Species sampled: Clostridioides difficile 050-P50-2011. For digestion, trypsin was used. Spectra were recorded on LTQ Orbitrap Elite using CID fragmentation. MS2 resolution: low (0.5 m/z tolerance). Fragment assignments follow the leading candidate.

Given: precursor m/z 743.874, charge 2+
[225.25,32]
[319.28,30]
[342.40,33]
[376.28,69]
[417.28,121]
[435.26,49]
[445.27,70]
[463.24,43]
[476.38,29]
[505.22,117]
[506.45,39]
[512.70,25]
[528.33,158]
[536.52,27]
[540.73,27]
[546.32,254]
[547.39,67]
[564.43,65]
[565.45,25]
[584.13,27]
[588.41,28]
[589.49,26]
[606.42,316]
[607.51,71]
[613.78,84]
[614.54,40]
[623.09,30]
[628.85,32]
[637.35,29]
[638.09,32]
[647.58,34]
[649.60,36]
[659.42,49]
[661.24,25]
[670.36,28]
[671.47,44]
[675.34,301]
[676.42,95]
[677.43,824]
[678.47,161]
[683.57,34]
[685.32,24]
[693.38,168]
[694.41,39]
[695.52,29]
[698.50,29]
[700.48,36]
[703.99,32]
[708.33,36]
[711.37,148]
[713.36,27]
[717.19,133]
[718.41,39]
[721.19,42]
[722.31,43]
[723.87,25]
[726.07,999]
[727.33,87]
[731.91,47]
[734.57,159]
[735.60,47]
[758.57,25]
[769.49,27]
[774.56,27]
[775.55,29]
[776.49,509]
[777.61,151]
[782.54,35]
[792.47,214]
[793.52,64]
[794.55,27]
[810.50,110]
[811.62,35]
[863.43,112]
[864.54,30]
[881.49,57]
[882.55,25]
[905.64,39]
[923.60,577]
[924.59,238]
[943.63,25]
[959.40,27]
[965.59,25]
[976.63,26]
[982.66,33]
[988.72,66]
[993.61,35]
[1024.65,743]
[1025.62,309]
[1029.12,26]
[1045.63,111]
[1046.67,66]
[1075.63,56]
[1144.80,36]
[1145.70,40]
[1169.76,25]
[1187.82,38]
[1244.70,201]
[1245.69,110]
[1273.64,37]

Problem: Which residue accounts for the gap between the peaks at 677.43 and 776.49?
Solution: Observed 99.06, residue mass 99.07, matched to valine (V).

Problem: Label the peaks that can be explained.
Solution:
319.28 y3
376.28 y4
505.22 y5
606.42 y6
677.43 y7
776.49 y8
923.60 y9
1024.65 y10
1244.70 y12
463.24 b4
564.43 b5
711.37 b6
810.50 b7
881.49 b8
982.66 b9
588.41 y6-H2O
659.42 y7-H2O
758.57 y8-H2O
905.64 y9-H2O
1169.76 y11-H2O
225.25 b2-H2O
445.27 b4-H2O
546.32 b5-H2O
693.38 b6-H2O
792.47 b7-H2O
863.43 b8-H2O
435.26 a4
782.54 a7
547.39 b5-H2O isotope
565.45 b5 isotope
607.51 y6 isotope
678.47 y7 isotope
777.61 y8 isotope
793.52 b7-H2O isotope
811.62 b7 isotope
864.54 b8-H2O isotope
882.55 b8 isotope
924.59 y9 isotope
1025.62 y10 isotope
1245.69 y12 isotope

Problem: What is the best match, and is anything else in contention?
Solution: {"ELGYTFVATEGTAK": "secure, 99%"}

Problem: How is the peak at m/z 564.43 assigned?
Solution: Peak m/z 564.43 -> b5: the first 5 residues (ELGYT), charge 1+.